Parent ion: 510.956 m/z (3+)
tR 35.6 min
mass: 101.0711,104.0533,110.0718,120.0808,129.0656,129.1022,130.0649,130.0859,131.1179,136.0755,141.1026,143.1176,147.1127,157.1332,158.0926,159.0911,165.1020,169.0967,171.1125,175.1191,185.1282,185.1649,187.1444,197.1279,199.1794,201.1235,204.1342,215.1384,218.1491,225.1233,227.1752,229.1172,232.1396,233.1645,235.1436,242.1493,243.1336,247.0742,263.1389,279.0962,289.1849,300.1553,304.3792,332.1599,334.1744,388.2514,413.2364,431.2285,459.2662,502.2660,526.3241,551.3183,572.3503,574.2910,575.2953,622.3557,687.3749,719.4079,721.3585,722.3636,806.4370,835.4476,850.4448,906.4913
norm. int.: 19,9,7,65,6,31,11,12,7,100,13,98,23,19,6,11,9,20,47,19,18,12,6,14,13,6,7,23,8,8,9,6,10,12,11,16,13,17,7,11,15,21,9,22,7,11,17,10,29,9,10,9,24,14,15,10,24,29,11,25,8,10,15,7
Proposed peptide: AVELLQASPAYVAAK
Confidence in the match: confident
Competing matches: none
Chemical formula: C70H115N17O21 | Calculated mass: 1529.8453 Da | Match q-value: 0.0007 | Residues whose order the peaks leave open: A1-V2, Q6-A7
Fragment assignments:
101.0711	Q immonium
129.1022	y1-H2O
130.0859	y1-NH3
136.0755	Y immonium
143.1176	a2
147.1127	y1
171.1125	b2
201.1235	y2-NH3
218.1491	y2
242.1493	VAA internal
289.1849	y3
300.1553	b3
332.1599	PAY internal
334.1744	AYV internal
388.2514	y4
413.2364	b4
431.2285	PAYV internal
502.2660	PAYVA internal
526.3241	b5
551.3183	y5
622.3557	y6
719.4079	y7
806.4370	y8

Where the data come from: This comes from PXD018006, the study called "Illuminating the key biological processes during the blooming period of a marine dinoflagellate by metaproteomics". Material from Prorocentrum donghaiense was analysed. Recorded for this sample: material: cells (field phytoplankton); setting: coastal sea, dinoflagellate bloom area; extract: tryptic peptides, high-pH reversed-phase fraction. Digestion enzyme: trypsin. Which instrument and fragmentation? Q Exactive HF and HCD.